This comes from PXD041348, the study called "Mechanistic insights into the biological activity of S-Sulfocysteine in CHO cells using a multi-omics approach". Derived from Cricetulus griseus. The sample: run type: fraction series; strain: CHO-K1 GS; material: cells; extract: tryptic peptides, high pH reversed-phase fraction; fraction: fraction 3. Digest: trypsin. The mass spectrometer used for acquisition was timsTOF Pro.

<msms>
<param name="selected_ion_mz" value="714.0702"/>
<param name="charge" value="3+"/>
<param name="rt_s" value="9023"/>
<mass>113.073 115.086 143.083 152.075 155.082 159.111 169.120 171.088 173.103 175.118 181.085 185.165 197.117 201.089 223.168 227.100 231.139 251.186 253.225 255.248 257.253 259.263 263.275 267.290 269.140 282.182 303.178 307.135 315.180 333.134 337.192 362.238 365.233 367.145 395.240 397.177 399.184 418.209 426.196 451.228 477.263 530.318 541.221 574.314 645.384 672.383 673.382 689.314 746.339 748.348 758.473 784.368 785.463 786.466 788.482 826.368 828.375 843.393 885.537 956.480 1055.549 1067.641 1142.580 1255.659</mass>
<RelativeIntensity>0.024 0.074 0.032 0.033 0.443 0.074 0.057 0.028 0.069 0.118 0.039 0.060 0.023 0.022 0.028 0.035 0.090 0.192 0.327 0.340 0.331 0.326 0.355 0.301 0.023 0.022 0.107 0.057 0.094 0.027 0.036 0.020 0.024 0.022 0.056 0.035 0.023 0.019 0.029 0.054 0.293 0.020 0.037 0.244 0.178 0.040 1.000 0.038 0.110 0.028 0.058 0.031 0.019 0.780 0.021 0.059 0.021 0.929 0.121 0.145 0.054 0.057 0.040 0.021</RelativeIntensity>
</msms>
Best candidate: [TMTpro]-GDPVLVLSVIPGAAEDQR
Estimated probability: 99%
PTMs: a TMTpro tag on the N-terminus; Calculated mass: 2139.1860 Da; Mass error: +1.3 ppm; Share of listed intensity explained: 60%; Cleavages seen: 15 of 17; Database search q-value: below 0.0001; Precursor neutral mass: 2139.189 Da
Peaks accounted for: 115.086 (internal-AA-CO), 143.083 (internal-AA), 155.082 (internal-PG), 175.118 (y(1)), 201.089 (y(3)-NH3^2), 303.178 (y(2)), 362.238 (b(1)), 418.209 (y(3)), 426.196 (internal-PGAAE), 477.263 (b(2)), 541.221 (internal-PGAAED), 574.314 (b(3)), 645.384 (a(4)), 673.382 (b(4)), 689.314 (y(6)), 746.339 (y(7)), 758.473 (a(5)), 786.466 (b(5)), 826.368 (y(8)-NH3), 843.393 (y(8)), 885.537 (b(6)), 956.480 (y(9)), 1055.549 (y(10)), 1067.641 (b(8)-H2O), 1142.580 (y(11)), 1255.659 (y(12))